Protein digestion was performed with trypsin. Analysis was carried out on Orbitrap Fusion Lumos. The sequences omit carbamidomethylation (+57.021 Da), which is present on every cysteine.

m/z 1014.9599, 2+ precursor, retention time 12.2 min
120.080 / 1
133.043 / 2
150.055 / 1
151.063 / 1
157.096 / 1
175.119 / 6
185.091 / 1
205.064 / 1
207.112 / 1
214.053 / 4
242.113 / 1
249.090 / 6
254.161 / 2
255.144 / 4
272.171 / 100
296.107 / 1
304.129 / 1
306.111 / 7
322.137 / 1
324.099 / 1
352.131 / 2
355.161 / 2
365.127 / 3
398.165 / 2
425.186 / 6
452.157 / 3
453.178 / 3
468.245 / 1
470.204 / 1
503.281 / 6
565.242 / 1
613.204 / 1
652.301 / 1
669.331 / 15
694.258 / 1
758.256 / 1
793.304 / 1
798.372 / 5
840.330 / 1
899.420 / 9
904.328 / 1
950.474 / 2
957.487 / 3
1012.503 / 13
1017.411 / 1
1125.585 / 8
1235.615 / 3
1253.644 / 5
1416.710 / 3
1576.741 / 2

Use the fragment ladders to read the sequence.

The precursor ion (m/z 1014.9599, charge 2+) has a neutral mass of 2027.905 Da.

y-ion ladder, read starting at the C-terminus, from H2O plus a proton (19.018):
y1 175.119: +156.101 = R
y2 272.171: +97.052 = P
y? 669.331: +397.160 = a stretch of undetermined residues
y? 798.372: +129.041 = E
y? 899.420: +101.048 = T
y? 1012.503: +113.083 = L/I
y? 1125.585: +113.082 = L/I
y? 1253.644: +128.059 = Q
y? 1416.710: +163.066 = Y
y? 1576.741: +160.031 = C(+57.02)
Spacing between the final y ion and MH+: 452.17 = a stretch of undetermined residues

b ions: N-terminus first, starting mass one proton (1.007):
b2 249.090: +248.083 = perhaps M(+15.99) + T (order unknown)
b3 306.111: +57.021 = G
b4 453.178: +147.067 = F
b5 613.204: +160.026 = C(+57.02)
b7 904.328: +291.124 = perhaps Q + Y (order unknown)
b8 1017.411: +113.083 = L/I

These steps get as far as <248.083>GFCYQLLTE<397.160>PR, leaving the gaps open. Each L may be isoleucine.

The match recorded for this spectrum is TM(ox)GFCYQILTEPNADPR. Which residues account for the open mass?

248.083 = TM(ox) (calculated 248.083)
397.160 = PNAD (calculated 397.160)
Total: 2027.908 Da calculated, 2027.905 Da from the precursor.

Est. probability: 0.99
Labelled peaks:
120.080	F immonium
133.043	C(cam) immonium
175.119	y1
185.091	b2-CH4SO
205.064	internal M(ox)G
242.113	b3-CH4SO
249.090	b2
254.161	y2-H2O
255.144	y2-NH3
272.171	y2
296.107	internal CY-CO
306.111	b3
324.099	internal CY
352.131	internal M(ox)GF
365.127	internal GFC
398.165	internal PNAD
425.186	a4
452.157	internal CYQ
453.178	b4
565.242	internal CYQI
613.204	b5
652.301	y6-NH3
669.331	y6
758.256	b6-H2O
798.372	y7
840.330	b7-CH4SO
899.420	y8
904.328	b7
1012.503	y9
1017.411	b8
1125.585	y10
1253.644	y11
1416.710	y12
1576.741	y13